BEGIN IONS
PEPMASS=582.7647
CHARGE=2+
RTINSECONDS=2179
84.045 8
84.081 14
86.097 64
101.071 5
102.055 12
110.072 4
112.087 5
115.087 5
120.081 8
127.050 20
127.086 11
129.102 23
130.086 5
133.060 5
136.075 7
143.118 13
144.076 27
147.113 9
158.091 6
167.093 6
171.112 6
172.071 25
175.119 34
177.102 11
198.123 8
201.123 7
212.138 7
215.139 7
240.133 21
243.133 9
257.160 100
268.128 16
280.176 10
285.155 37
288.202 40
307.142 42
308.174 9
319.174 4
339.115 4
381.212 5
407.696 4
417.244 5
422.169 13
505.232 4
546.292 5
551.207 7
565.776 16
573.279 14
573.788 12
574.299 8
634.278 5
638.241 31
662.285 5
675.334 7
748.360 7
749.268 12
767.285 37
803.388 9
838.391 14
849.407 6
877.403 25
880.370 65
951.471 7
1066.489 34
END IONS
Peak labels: 147.113 (y1 +K) | 307.142 (y2 +C(+57.02)) | 422.169 (y3 +D) | 551.207 (y4 +E) | 638.241 (y5 +S) | 767.285 (y6 +E) | 880.370 (y7 +L) | 172.071 (b1 +(+57.02)-N) | 285.155 (b2 +L) | 129.102 (y1-H2O) | 130.086 (y1-NH3) | 749.268 (y6-H2O) | 268.128 (b2-NH3) | 381.212 (b3-NH3) | 144.076 (a1) | 257.160 (a2) | 215.139 (int LE-CO) | 243.133 (int LE) | 84.045 (E-H2O immonium) | 84.081 (K-NH3 immonium) | 86.097 (L/I immonium) | 102.055 (E immonium)
Sequences that fit:
#1 (+57.02)-NLLESEDC(+57.02)K (moderate, 75%)
Neutral mass: 1163.515 Da

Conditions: Species sampled: Homo sapiens. Protein cleavage by trypsin. How were the spectra acquired? On Q Exactive, using HCD.